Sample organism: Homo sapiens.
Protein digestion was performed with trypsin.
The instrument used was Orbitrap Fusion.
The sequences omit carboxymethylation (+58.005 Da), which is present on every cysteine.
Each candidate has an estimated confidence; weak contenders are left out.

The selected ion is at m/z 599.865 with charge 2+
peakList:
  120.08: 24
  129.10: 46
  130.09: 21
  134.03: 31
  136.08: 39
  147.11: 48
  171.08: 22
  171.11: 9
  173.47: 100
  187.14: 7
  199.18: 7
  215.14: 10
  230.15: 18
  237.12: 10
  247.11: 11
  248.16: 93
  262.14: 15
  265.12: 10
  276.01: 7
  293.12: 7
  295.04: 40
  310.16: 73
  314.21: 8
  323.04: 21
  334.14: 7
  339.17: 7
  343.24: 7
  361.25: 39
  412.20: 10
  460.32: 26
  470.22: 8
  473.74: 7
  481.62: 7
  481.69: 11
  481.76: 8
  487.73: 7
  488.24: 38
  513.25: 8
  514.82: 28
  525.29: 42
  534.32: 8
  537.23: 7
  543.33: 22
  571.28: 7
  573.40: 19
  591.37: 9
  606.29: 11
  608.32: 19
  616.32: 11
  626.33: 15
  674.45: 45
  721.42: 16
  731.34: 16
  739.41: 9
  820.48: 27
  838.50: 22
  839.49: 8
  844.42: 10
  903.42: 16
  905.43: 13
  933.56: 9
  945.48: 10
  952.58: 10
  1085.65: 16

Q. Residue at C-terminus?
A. Lysine (K)

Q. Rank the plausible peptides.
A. LGK(bio)TIVITK (0.90)

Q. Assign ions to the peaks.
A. y1 +K (147.11) | y2 +T (248.16) | y3 +I (361.25) | y4 +V (460.32) | y5 +I (573.40) | y6 +T (674.45) | y7²⁺ +K(bio) (514.82) | y8 +G (1085.65) | y8²⁺ (543.33) | b2 +LG (171.11) | b3 +K(bio) (525.29) | b4 +T (626.33) | b5 +I (739.41) | b6 +V (838.50) | y1-H2O (129.10) | y1-NH3 (130.09) | y2-H2O (230.15) | y3-H2O (343.24) | y8-H2O²⁺ (534.32) | b4-H2O (608.32) | b5-H2O (721.42) | b6-H2O (820.48) | b7-H2O (933.56) | precursor-NH3²⁺ (591.37) | int. TI-CO (187.14) | int. TI (215.14) | int. TIV (314.21) | int. GK(bio) (412.20) | int. GK(bio)T (513.25)